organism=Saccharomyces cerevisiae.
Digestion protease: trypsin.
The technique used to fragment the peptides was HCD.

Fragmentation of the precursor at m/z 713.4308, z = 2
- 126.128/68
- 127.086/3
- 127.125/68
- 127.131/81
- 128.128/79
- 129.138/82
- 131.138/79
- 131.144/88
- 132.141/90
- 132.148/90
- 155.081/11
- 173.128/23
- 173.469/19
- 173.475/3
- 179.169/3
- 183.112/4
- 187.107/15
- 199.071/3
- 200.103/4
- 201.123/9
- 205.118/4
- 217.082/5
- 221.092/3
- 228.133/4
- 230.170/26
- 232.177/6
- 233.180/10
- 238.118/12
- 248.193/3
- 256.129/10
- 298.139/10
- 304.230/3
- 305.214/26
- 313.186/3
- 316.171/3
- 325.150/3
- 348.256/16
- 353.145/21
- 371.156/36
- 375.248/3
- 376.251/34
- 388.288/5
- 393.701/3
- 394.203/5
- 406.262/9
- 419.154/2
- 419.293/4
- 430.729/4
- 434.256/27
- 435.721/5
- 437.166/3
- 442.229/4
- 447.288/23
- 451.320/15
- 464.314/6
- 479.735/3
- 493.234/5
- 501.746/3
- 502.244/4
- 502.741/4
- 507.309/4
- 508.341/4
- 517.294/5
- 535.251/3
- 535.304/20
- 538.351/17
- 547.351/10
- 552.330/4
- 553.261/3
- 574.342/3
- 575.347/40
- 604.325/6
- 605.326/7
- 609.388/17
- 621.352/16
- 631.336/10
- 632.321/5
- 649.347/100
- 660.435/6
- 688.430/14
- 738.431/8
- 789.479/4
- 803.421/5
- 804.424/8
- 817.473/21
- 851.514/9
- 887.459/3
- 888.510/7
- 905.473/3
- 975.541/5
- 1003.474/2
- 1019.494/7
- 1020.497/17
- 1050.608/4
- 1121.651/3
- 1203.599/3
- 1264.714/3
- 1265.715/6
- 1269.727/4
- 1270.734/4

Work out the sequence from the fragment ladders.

The precursor is at m/z 713.4308, its charge is 2+, and its neutral mass is 1424.847 Da.

y ions: C-terminus first, starting mass water plus a proton (19.018):
y1 451.320: +432.302 = K(+304.21)
y2 538.351: +87.031 = S
y3 609.388: +71.037 = A
y4 738.431: +129.043 = E
y5 851.514: +113.083 = L/I
y7 1050.608: +199.094 = possibly A + Q
The last y ion falls 375.25 short of MH+, which corresponds to A with the terminal +304.21

b series read N-terminus first; origin at a proton (1.007):
b1 376.251: +375.244 = A with the terminal +304.21
b2 447.288: +71.037 = A
b3 575.347: +128.059 = Q
b4 688.430: +113.083 = L/I
b5 817.473: +129.043 = E
b6 888.510: +71.037 = A
b7 975.541: +87.031 = S
End of the b ladder to MH+ - H2O: 432.30 = K(+304.21)

Matched peptide: [+304.2054]-AAQLEASK[+304.2054]. Calculated mass: 1424.845 Da. These steps cannot tell L from I.

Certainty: 0.99
Assignments:
intact tag: 305.214
a1: 348.256
b1: 376.251
a2: 419.293
b2: 447.288
y1: 451.320
y7-17^2: 517.294
y2: 538.351
a3: 547.351
b3: 575.347
y3: 609.388
a4: 660.435
b4: 688.430
y4: 738.431
a5: 789.479
b5: 817.473
y5: 851.514
b6: 888.510
b7: 975.541
y7: 1050.608